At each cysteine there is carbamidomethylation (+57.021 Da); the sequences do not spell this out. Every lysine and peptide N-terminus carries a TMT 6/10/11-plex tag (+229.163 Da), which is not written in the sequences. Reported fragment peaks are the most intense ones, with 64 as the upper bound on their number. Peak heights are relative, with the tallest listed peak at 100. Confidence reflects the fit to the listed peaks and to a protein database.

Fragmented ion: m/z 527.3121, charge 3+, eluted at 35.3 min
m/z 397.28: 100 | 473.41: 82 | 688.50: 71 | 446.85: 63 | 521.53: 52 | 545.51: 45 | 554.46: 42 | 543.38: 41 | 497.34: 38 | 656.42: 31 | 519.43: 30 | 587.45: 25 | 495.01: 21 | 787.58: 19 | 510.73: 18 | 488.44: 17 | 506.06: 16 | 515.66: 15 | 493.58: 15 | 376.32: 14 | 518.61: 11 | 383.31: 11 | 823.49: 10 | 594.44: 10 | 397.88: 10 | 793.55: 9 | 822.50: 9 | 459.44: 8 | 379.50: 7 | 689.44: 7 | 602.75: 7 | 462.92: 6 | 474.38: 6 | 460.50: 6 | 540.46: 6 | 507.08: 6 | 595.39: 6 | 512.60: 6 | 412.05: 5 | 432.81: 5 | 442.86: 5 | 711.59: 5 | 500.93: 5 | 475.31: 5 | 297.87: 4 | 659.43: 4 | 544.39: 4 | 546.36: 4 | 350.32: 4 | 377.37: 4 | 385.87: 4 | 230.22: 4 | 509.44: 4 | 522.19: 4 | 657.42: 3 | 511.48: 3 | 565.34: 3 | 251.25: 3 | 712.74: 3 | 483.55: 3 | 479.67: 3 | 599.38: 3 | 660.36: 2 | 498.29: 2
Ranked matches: {"SPEIHVTNPK": "99%"}
Modifications: only the fixed ones
Intensity explained: 72%
Cleavages seen: 7 of 9
Source protein: SLAM family member 6 (SLAMF6, Q96DU3)
Protein positions: 72-81
Taxon: Homo sapiens
Observed mass: 1578.914 Da
Residues whose order the peaks leave open: S1-E3
Explained peaks:
376.32	y1
377.37	y1 M+1
397.28	b5++
446.85	b6++
462.92	y6++
473.41	y2
474.38	y2 M+1
488.44	b7-H2O++
497.34	b7++
519.43	y7++
521.53	precursor-H2O+++
543.38	b3
544.39	b3 M+1
545.51	b8-H2O++
554.46	b8++
587.45	y3
656.42	b4
657.42	b4 M+1
688.50	y4
689.44	y4 M+1
787.58	y5
793.55	b5

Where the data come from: Organism(s): Homo sapiens. Sample details: run type: fraction series; strain: Jurkat; material: cells; health: T-cell acute lymphoblastic leukemia cell line; time: 4 hours; tmt channels: vehicle (DMSO) x3, ALV1 1 µM, ALV2 1 µM; fraction: 22. Proteins were subjected to digestion with trypsin. These are CID spectra acquired on Orbitrap Fusion Lumos. Fragment tolerance: 0.5 m/z.